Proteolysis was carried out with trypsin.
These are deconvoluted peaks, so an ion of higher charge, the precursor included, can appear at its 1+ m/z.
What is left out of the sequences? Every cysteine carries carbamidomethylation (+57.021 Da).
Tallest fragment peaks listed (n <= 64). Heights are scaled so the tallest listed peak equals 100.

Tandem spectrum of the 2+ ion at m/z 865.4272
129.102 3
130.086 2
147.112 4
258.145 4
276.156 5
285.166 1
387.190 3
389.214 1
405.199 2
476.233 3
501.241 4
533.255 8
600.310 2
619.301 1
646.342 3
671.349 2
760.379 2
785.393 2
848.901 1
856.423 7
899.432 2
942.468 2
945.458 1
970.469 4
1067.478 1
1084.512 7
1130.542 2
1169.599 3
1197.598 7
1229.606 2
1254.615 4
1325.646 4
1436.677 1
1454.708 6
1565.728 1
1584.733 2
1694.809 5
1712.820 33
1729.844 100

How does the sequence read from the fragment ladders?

Given a precursor m/z of 865.4272 and a charge of 2+, the neutral mass equals 1728.840 Da.

From a start of water plus a proton (19.018), the y ions read from the C-terminal end:
y1 147.112: +128.094 = K
y2 276.156: +129.044 = E
y3 405.199: +129.043 = E
y4 476.233: +71.034 = A
y5 533.255: +57.022 = G
y6 646.342: +113.087 = L/I
y7 760.379: +114.037 = N
y9 945.458: +185.079 = tentatively A + N, or G + Q, order unknown
y11 1130.542: +185.084 = tentatively A + N, or G + Q, order unknown
y12 1229.606: +99.064 = V
The whole peptide (MH+) lies 500.24 above the last y ion, matching residues not identified by this step

b fragments, read from the N-terminus, starting with one proton (1.007):
b2 285.166: +284.159 = tentatively Q + R, order unknown
b4 501.241: +216.075 = tentatively D + T, or E + S, order unknown
b5 600.310: +99.069 = V
b6 671.349: +71.039 = A
b7 785.393: +114.044 = N
b8 899.432: +114.039 = N
b9 970.469: +71.037 = A
b10 1084.512: +114.043 = N
b11 1197.598: +113.086 = L/I
b12 1254.615: +57.017 = G
b13 1325.646: +71.031 = A
b14 1454.708: +129.062 = E
Final b -> MH+ less water: 257.13 = tentatively A + W, or E + K, order unknown

That gives (284.159 Da)(216.075 Da)VANNANLGAEEK; these steps do not settle the rest. L stands for leucine or isoleucine, which have the same mass.

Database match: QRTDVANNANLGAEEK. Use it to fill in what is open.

QR weighs 284.160, for the gap of 284.159.
TD weighs 216.075, for the gap of 216.075.
Calculated mass 1728.839 Da; observed 1728.840 Da.

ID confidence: 98%
Assignments: precursor = 1729.84, y5 = 533.26, b10 = 1084.51, precursor-H2O 2+ = 856.42, b11 = 1197.60, b14 = 1454.71, y2 = 276.16, b9 = 970.47, b4 = 501.24, b12 = 1254.62, y2-H2O = 258.15, y1 = 147.11, b13 = 1325.65, y6 = 646.34, y3-H2O = 387.19, y1-H2O = 129.10, a11 = 1169.60, y4 = 476.23, y7 = 760.38, y1-NH3 = 130.09, b8 = 899.43, b5 = 600.31, y12 = 1229.61, b7 = 785.39, y3 = 405.20, y11 = 1130.54, b6 = 671.35, a9 = 942.47, b14-H2O = 1436.68, b15-H2O = 1565.73, y9 = 945.46, b2 = 285.17, b10-NH3 = 1067.48, b12-NH3 2+ = 619.30